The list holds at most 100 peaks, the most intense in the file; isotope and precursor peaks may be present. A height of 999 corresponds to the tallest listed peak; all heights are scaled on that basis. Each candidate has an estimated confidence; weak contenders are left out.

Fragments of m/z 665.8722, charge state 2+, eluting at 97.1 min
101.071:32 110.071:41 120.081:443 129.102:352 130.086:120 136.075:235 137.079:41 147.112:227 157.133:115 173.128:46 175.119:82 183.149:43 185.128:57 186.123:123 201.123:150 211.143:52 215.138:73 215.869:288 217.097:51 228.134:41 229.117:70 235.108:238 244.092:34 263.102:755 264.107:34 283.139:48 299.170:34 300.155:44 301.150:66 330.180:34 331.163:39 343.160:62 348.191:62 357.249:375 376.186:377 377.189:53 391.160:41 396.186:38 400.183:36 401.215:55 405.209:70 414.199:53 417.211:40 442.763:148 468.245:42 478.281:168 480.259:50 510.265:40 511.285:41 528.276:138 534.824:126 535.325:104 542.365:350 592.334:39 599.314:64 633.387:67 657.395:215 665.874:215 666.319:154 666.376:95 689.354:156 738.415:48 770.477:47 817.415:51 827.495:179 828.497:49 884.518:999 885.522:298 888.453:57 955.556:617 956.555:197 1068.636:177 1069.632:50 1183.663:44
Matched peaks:
147.11 → y1+
357.25 → y3+
542.37 → y5+
657.40 → y6+
770.48 → y7+
827.50 → y8+
884.52 → y9+
442.76 → y9++
955.56 → y10+
478.28 → y10++
1068.64 → y11+
534.82 → y11++
1183.66 → y12+
592.33 → y12++
263.10 → b2+
376.19 → b3+
129.10 → y1-H2O+
130.09 → y1-NH3+
235.11 → a2+
348.19 → a3+
665.87 → parent++
157.13 → internal LA-CO
183.15 → internal PI-CO
185.13 → internal LA
186.12 → internal GK
201.12 → internal DL-CO
211.14 → internal PI
228.13 → internal GGI
229.12 → internal DL
299.17 → internal LAGG
300.16 → internal DLA
301.15 → internal DGK
343.16 → internal GGID
120.08 → imm. F
264.11 → b2+ isotope
377.19 → b3+ isotope
535.33 → y11++ isotope
666.38 → parent++ isotope
828.50 → y8+ isotope
885.52 → y9+ isotope
956.56 → y10+ isotope
1069.63 → y11+ isotope
Suggested sequence: FDLAGGIDGKPIK 50%; alternatively FDLAGGLDGKPIK 50%
Measured neutral mass: 1329.730 Da

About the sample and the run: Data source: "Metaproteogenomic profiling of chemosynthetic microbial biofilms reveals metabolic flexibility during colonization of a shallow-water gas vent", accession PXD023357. Recorded for this sample: organism: microbial mat metagenome (Epsilon- and Gammaproteobacteria); material: filamentous microbial biofilm; setting: shallow-water marine gas vent, about 3 m depth; extract: total protein, Laemmli buffer and urea, in-gel trypsin digest; method: label-free nanoLC-MS/MS, C18, Q Exactive HF, data-dependent acquisition. Protease for the digest: trypsin.